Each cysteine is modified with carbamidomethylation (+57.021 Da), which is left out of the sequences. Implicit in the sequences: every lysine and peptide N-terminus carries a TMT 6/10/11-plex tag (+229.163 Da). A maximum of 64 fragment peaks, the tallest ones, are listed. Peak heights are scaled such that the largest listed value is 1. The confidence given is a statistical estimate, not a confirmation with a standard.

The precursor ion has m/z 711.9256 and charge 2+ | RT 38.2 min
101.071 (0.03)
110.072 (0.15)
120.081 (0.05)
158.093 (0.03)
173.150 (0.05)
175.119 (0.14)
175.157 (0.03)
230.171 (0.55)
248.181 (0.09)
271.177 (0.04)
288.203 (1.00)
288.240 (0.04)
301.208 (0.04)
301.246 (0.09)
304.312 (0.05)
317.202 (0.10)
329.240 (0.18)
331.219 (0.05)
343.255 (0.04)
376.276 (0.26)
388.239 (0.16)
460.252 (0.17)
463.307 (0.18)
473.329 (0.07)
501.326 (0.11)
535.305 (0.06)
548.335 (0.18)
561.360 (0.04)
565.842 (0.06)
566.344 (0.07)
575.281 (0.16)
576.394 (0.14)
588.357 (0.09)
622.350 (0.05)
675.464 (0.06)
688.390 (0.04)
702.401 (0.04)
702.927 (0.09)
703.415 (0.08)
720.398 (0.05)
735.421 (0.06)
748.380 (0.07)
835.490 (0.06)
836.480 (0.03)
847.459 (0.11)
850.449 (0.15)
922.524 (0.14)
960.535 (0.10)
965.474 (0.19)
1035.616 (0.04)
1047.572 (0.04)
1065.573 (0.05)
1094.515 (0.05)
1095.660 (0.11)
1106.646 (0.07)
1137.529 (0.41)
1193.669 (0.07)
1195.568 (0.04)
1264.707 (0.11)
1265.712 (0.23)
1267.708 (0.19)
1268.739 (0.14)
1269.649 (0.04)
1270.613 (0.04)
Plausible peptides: {"SALSCVISK": "secure"}
Modifications: only the fixed ones
Monoisotopic mass: 1421.8318 Da
Error: +3.4 ppm
Bond coverage: 8 of 8
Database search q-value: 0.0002
Protein's organism: Rattus norvegicus
Peak identities: 376.28 is y1, 463.31 is y2, 576.39 is y3, 675.46 is y4, 835.49 is y5, 922.52 is y6, 1035.62 is y7, 1106.65 is y8, 317.20 is b1, 388.24 is b2, 501.33 is b3, 588.36 is b4, 748.38 is b5, 847.46 is b6, 960.54 is b7, 1047.57 is b8, 473.33 is a3, 702.93 is p-H2O²⁺, 703.42 is p-NH3²⁺, 230.17 is tag ion

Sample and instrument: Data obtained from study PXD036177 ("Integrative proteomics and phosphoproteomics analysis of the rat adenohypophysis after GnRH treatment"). Sample organism: Rattus norvegicus. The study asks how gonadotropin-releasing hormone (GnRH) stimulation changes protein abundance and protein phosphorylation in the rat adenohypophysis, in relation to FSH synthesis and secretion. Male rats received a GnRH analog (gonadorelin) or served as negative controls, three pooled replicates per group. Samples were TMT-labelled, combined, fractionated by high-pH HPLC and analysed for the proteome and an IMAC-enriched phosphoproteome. Experimental condition: material: adenohypophysis; multiplexed conditions: negative control and GnRH (gonadorelin) treated. Protein cleavage by trypsin. Which instrument and fragmentation? Q Exactive HF and HCD.